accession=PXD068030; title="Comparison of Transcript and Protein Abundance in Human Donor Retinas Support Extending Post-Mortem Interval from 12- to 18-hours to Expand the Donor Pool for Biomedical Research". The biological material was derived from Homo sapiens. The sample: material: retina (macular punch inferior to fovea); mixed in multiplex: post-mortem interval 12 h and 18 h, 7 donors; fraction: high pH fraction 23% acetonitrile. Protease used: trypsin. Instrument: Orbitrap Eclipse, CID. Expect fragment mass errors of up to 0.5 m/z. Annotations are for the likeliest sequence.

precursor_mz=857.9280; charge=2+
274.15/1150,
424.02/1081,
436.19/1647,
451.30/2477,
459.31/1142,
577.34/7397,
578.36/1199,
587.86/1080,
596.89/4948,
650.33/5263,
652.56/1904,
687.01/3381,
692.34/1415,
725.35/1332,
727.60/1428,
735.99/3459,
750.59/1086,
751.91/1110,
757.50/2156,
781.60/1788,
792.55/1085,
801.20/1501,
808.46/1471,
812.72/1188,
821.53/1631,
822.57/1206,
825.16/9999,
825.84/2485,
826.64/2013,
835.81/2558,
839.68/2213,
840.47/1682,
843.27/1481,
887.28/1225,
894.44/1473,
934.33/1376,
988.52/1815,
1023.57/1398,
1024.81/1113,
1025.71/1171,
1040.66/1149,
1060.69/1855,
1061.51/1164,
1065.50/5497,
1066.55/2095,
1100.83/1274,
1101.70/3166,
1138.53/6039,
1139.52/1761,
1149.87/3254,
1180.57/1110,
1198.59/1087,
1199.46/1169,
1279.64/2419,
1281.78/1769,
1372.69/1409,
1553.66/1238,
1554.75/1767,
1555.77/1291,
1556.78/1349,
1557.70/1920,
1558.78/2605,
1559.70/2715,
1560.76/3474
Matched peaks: 577.34 is y5+; 692.34 is y6+ +D; 934.33 is y8+ +LQ(deam); 1065.50 is y9+ +M; 1180.57 is y10+ +D; 1279.64 is y11+ +V; 436.19 is b1+ +(tmtpro)-M; 650.33 is b3+ +VD; 894.44 is b5+ +ML; 1023.57 is b6+ +Q(deam); 1138.53 is b7+ +D; 1372.69 is b9+ +SF; 578.36 is y5+ M+1; 1066.55 is y9+ M+1; 1139.52 is b7+ M+1
Rank 1: (tmtpro)-MVDMLQ(deam)DSFPAR
P(correct): 99%
Mods: a TMTpro tag on the N-terminus and deamidation on Q6
Formula: C68[13C]7H120N16[15N]2O23S2
Theoretical neutral mass: 1713.8391 Da
Mass error: +1.4 ppm
Share of listed intensity explained: 30%
Backbone bonds with an ion: 8 of 11
Source protein: Retinaldehyde-binding protein 1 (RLBP1, P12271)
Residues: 223-234
Residues the ladder does not order: S8-F9, P10-R12